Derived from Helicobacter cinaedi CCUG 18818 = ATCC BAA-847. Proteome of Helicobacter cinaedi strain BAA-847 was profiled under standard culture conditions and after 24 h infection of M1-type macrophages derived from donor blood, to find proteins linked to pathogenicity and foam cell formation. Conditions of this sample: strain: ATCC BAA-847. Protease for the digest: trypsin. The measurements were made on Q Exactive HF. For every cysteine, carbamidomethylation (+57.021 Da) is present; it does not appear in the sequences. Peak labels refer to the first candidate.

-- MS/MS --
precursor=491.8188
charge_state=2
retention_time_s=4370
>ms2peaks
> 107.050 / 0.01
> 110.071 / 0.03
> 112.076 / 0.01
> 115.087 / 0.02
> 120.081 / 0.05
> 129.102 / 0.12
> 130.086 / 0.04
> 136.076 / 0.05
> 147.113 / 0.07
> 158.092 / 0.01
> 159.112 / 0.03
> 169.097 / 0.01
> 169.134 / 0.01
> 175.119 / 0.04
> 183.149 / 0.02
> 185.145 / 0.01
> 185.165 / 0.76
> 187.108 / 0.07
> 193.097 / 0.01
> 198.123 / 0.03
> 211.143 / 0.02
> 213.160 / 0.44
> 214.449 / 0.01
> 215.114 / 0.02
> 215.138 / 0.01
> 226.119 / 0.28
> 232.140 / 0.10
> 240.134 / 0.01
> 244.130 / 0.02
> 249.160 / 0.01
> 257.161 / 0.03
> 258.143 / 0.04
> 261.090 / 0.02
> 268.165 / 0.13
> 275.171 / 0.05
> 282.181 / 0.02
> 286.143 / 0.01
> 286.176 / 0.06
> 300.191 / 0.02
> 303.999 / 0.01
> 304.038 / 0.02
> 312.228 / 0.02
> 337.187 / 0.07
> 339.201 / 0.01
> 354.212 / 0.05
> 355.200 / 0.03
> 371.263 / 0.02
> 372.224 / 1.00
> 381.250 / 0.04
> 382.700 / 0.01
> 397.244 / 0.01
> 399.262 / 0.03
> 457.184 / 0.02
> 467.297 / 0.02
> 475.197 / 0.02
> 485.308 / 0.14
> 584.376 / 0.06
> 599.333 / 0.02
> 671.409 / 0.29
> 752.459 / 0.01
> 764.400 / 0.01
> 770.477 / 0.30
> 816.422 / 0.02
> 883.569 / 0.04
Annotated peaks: 147.113 = y(1), 275.171 = y(2), 372.224 = y(3), 485.308 = y(4), 584.376 = y(5), 671.409 = y(6), 770.477 = y(7), 883.569 = y(8), 213.160 = b(2), 312.228 = b(3), 399.262 = b(4), 129.102 = y(1)-H2O, 130.086 = y(1)-NH3, 257.161 = y(2)-H2O, 258.143 = y(2)-NH3, 354.212 = y(3)-H2O, 355.200 = y(3)-NH3, 467.297 = y(4)-H2O, 381.250 = b(4)-H2O, 185.165 = a(2), 371.263 = a(4), 159.112 = int. VS-CO, 169.097 = int. VS-H2O, 183.149 = int. LP-CO, 187.108 = int. VS, 198.123 = int. PQ-CO, 211.143 = int. LP, 226.119 = int. PQ, 268.165 = int. VSV-H2O, 282.181 = int. LVS-H2O, 286.176 = int. VSV, 300.191 = int. LVS, 339.201 = int. LPQ, 397.244 = int. SVLP
Proposed peptides:
* VLVSVLPQK	99%
Chemical formula: C46H83N11O12
Calculated monoisotopic mass: 981.6223 Da
Share of listed intensity explained: 86%
Bond coverage: 8 of 8
Precursor neutral mass: 981.623 Da
Stretches of unproven order: none